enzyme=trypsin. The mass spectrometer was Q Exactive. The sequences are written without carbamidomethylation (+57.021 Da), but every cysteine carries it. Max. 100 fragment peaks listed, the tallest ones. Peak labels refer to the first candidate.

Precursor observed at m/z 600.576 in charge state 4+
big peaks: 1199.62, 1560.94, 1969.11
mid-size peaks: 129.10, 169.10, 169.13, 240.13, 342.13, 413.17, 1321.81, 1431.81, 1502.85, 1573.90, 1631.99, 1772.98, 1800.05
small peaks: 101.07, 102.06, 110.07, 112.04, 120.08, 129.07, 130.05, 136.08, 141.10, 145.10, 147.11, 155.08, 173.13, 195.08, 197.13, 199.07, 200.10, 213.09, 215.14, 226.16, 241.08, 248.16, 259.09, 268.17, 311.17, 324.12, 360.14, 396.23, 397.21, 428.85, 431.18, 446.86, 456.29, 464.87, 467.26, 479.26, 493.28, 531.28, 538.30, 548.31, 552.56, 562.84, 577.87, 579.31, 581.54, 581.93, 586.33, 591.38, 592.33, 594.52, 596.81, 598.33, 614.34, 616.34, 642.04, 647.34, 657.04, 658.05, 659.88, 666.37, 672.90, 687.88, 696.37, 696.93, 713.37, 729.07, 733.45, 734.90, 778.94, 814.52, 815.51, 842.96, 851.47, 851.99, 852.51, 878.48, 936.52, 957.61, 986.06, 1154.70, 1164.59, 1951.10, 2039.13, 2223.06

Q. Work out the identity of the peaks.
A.
* 101.07 = imm(Q)
* 102.06 = a1
* 129.10 = y1-H2O
* 130.05 = b1
* 141.10 = AP-CO internal
* 147.11 = y1
* 169.10 = AP internal
* 169.13 = PV-CO internal
* 197.13 = PV internal
* 200.10 = AQ internal
* 226.16 = KP internal
* 240.13 = PAA internal
* 241.08 = b2-H2O
* 248.16 = y2
* 259.09 = b2
* 268.17 = APV internal
* 311.17 = PAAA internal
* 342.13 = b3-H2O
* 360.14 = b3
* 396.23 = PVAQ internal
* 413.17 = b4-H2O
* 431.18 = b4
* 467.26 = PVAQA internal
* 538.30 = PVAQAA internal
* 657.04 = y20+++
* 672.90 = y13++
* 778.94 = y16-NH3++
* 814.52 = y8
* 842.96 = y17-NH3++
* 851.47 = y17++
* 878.48 = y18-NH3++
* 936.52 = y19++
* 1431.81 = y14
* 1502.85 = y15
* 1573.90 = y16
* 1772.98 = y18
* 1951.10 = y20-H2O
* 1969.11 = y20

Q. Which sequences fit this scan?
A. (ac)-SETAPVAQAASTATEKPAAAKKTK (0.99)